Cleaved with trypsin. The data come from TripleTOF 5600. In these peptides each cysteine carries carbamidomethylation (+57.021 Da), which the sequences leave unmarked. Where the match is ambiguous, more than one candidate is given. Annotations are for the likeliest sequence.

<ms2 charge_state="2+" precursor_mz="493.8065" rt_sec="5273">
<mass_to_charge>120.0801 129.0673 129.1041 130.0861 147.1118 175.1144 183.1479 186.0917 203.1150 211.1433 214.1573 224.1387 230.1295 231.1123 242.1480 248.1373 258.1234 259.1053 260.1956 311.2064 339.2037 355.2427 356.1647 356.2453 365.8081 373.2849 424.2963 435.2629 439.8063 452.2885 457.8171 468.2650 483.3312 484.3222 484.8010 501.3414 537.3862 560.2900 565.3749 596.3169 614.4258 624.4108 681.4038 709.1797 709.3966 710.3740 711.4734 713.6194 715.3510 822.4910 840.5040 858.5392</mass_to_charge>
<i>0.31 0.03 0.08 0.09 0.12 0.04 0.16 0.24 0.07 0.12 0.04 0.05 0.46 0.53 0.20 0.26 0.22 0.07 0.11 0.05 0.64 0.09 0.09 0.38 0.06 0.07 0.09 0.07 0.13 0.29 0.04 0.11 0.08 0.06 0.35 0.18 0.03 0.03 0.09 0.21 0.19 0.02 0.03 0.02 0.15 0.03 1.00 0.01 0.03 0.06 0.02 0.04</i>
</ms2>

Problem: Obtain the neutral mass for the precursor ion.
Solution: Mass (neutral) 985.598 Da, computed as (m/z − 1.00728) × 2.

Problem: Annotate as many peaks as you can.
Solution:
120.0801  F immonium
129.1041  y1-18
130.0861  y1-17
147.1118  y1
183.1479  int(PL-28)
211.1433  int(PL)
248.1373  a2
258.1234  b2-18
259.1053  b2-17
260.1956  y2
339.2037  int(PLQ)
356.1647  b3-17
356.2453  y6(2+)
373.2849  y3
452.2885  int(PLQL)
468.2650  b4-18
483.3312  y4-18
484.3222  y4-17
484.8010  prec-18(2+)
501.3414  y4
565.3749  int(PLQLI)
596.3169  b5-18
614.4258  y5
709.3966  b6-18
710.3740  b6-17
711.4734  y6
822.4910  b7-18
840.5040  b7
858.5392  y7

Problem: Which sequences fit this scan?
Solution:
* QFPLQLIK (prob. 0.99)

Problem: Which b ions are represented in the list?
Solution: b7.